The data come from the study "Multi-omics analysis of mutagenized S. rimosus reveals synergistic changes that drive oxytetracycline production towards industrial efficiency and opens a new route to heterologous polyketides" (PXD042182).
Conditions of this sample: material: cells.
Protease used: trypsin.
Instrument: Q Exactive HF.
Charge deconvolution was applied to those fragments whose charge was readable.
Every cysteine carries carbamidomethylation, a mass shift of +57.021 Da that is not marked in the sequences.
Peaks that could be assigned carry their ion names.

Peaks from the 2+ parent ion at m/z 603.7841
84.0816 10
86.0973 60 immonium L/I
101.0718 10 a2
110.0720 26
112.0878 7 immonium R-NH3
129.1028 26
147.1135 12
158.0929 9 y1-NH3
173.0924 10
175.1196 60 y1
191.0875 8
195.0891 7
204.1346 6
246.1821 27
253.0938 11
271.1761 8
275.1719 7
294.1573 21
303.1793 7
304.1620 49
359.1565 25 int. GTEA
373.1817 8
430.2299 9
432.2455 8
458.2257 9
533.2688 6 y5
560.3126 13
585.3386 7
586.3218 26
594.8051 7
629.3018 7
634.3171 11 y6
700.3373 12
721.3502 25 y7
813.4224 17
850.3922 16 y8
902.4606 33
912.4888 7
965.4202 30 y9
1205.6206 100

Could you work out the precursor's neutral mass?
Result 1205.554 Da; calc: (m/z − 1.00728) × 2.

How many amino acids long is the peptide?
It contains 12 residues.

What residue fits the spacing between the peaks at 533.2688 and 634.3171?
Difference 101.0483, in line with threonine (T) (residue mass 101.0477).

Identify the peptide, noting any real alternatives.
AGIDESTGTEAR
Estimated confidence: 99%

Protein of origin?
Formate dehydrogenase-O major subunit (fdoG, A0ABY3ZCY6), residues 1070 to 1081.

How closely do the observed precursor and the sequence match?
m/z calculated: 603.7835. Resulting error: +1.0 ppm.

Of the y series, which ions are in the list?
y1, y5, y6, y7, y8 and y9.